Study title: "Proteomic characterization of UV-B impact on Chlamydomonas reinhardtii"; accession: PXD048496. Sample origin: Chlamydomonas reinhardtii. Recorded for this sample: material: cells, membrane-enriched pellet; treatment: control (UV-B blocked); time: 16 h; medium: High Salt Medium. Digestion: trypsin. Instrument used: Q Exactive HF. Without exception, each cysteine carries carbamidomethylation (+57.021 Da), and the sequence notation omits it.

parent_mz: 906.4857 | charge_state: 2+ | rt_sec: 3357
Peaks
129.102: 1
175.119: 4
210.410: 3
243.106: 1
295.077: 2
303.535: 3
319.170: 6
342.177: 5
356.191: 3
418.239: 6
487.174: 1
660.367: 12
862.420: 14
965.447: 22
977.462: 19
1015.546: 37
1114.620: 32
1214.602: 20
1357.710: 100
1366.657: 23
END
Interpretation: VAGNIDQVNQILEVGSR (confidence 0.99)
Calculated mass: 1810.9537 Da
Matched intensity: 65%
Bonds covered: 8 of 16
Species: Chlamydomonas reinhardtii
Order taken from the database: V1-N4, D6-Q7, N9-I11, L12-E13, G15-S16
Ion assignments:
ion	m/z
y1	175.119
internal NQ	243.106
y3	319.170
b4	342.177
internal NQI	356.191
y4	418.239
y6	660.367
y9	1015.546
y10	1114.620
y12	1357.710